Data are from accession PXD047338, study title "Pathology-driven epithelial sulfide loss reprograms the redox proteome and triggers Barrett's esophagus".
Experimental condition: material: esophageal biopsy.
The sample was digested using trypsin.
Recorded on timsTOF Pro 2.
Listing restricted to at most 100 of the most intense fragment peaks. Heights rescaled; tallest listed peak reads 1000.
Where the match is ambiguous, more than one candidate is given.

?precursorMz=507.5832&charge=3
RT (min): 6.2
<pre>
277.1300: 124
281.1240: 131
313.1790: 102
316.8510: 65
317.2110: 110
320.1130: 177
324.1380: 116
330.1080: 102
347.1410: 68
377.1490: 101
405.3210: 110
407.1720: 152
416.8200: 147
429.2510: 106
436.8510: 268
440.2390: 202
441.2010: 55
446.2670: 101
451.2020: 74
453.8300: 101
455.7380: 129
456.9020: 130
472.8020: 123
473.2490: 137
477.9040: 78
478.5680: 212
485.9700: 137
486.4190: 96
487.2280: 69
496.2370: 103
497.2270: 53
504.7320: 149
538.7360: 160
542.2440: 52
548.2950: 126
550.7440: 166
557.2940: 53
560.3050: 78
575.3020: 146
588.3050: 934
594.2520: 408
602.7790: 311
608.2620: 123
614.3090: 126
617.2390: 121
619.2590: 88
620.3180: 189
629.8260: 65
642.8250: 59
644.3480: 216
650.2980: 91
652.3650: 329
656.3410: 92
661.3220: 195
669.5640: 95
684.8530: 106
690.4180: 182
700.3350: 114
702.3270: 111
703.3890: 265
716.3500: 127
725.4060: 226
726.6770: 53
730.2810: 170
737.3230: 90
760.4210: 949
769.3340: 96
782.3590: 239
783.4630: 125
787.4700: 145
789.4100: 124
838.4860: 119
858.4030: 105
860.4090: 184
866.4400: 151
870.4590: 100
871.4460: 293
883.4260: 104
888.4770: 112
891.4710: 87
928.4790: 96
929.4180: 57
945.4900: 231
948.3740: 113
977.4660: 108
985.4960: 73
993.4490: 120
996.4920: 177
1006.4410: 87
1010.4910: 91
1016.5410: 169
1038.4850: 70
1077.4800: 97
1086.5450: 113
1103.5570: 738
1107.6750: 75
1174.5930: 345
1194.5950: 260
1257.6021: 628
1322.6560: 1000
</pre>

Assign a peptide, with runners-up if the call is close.
AQM[Oxidation]ASAGQGKEEAVK
Conf.: 99%

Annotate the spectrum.
| m/z | ion |
|---|---|
| 330.1080 | b3-NH3+ |
| 347.1410 | b3+ |
| 377.1490 | internal M[Oxidation]ASA |
| 446.2670 | y4+ |
| 473.2490 | y9++ |
| 557.2940 | y5-H2O+ |
| 575.3020 | y5+ |
| 594.2520 | b12-NH3++ |
| 661.3220 | y13++ |
| 703.3890 | y6+ |
| 716.3500 | y14-H2O++ |
| 760.4210 | y7+ |
| 870.4590 | y8-H2O+ |
| 871.4460 | y8-NH3+ |
| 888.4770 | y8+ |
| 928.4790 | y9-NH3+ |
| 929.4180 | b10-NH3+ |
| 945.4900 | y9+ |
| 1016.5410 | y10+ |
| 1086.5450 | y11-NH3+ |
| 1103.5570 | y11+ |
| 1174.5930 | y12+ |

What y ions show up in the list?
y4, y5, y6, y7, y8, y9, y10, y11, y12 and y13.

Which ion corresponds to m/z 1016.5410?
The peak at m/z 1016.5410 comes from y10+, that is, the last 10 residues (AGQGKEEAVK), charge 1+.